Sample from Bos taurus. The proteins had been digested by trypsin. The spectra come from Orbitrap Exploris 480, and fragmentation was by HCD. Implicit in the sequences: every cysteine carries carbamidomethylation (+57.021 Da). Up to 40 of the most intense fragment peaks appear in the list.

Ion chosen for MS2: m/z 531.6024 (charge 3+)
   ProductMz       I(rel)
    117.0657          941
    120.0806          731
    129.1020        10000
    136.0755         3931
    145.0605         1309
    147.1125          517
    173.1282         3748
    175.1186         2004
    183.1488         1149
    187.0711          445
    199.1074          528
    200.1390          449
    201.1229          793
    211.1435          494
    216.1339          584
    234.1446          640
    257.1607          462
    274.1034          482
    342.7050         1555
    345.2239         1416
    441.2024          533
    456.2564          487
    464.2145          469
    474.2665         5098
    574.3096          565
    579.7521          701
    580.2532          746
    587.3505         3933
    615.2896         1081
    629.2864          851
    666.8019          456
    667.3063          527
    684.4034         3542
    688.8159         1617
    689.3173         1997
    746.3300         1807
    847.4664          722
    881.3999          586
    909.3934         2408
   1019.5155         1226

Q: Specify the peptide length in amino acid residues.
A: The peptide has 15 residues.

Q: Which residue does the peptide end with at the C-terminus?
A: Arginine, written R.

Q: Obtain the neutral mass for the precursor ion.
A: The m/z less the proton mass (1.00728), all multiplied by 3, is 1591.785 Da.

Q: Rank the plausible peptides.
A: SGETAKGDYPLEAVR
How sure: near certain, 99%

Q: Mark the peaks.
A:
m/z 117.0657: a2
m/z 136.0755: immonium Y
m/z 145.0605: b2
m/z 175.1186: y1
m/z 183.1488: PL-CO internal
m/z 187.0711: GE internal
m/z 200.1390: AK internal
m/z 211.1435: PL internal
m/z 257.1607: y2-NH3
m/z 274.1034: b3
m/z 342.7050: y6²⁺
m/z 345.2239: y3
m/z 456.2564: y4-H2O
m/z 464.2145: KGDY internal
m/z 474.2665: y4
m/z 574.3096: y10²⁺
m/z 587.3505: y5
m/z 684.4034: y6
m/z 746.3300: b8
m/z 847.4664: y7
m/z 881.3999: a9
m/z 909.3934: b9
m/z 1019.5155: y9

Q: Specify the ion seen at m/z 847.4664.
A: m/z 847.4664: y7, the last 7 residues (YPLEAVR), charge 1+.

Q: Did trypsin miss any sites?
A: 1: after K6.